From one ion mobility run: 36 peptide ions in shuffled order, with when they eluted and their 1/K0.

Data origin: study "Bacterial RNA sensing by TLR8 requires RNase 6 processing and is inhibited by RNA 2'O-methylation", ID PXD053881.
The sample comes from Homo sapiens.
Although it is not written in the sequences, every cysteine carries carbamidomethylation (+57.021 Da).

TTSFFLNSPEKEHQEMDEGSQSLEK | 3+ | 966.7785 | 49.6 min | 1.047
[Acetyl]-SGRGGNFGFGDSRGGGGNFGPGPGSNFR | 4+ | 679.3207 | 47.4 min | 0.869
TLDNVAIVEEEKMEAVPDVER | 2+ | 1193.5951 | 68.1 min | 1.337
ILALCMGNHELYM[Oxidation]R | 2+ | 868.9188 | 56.6 min | 1.146
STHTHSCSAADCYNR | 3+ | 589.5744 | 2.9 min | 0.793
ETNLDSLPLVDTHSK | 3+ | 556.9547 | 52.5 min | 0.855
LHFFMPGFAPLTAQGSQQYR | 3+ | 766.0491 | 80.5 min | 0.942
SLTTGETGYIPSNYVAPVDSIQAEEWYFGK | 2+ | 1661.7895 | 86.8 min | 1.492
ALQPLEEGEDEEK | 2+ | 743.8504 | 28.9 min | 0.999
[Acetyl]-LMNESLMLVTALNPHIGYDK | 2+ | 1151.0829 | 90.1 min | 1.365
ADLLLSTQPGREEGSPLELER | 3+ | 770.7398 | 66.8 min | 0.910
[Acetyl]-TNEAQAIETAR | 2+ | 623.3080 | 25.3 min | 0.929
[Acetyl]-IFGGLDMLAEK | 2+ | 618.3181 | 91.2 min | 0.899
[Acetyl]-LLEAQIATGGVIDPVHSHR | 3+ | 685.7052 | 68.6 min | 0.885
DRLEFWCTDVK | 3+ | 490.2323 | 59.0 min | 0.758
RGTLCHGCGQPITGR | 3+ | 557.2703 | 7.5 min | 0.799
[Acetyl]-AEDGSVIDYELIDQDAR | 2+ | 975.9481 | 73.2 min | 1.129
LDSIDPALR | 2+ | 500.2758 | 37.7 min | 0.817
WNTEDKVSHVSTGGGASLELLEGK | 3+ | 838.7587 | 56.6 min | 0.935
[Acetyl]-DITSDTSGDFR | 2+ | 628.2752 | 36.2 min | 0.917
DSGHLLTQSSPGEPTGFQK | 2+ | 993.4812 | 39.5 min | 1.121
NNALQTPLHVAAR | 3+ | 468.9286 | 31.0 min | 0.762
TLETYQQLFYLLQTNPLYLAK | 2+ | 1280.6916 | 95.1 min | 1.351
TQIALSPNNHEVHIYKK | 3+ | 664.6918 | 24.9 min | 0.866
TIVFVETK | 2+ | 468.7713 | 36.3 min | 0.815
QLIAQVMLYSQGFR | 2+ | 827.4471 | 82.4 min | 1.058
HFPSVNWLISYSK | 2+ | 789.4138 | 74.6 min | 1.034
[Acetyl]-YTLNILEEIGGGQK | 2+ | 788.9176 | 88.7 min | 1.021
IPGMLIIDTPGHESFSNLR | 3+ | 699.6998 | 73.9 min | 0.941
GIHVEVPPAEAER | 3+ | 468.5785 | 32.7 min | 0.756
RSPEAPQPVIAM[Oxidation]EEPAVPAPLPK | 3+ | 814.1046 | 58.8 min | 0.933
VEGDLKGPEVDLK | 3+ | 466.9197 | 32.7 min | 0.809
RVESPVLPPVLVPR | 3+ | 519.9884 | 64.9 min | 0.833
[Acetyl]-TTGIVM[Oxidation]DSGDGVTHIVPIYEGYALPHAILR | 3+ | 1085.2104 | 85.0 min | 1.247
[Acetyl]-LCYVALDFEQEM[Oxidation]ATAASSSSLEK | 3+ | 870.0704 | 84.6 min | 1.063
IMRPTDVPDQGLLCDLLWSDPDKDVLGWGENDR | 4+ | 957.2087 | 89.7 min | 0.916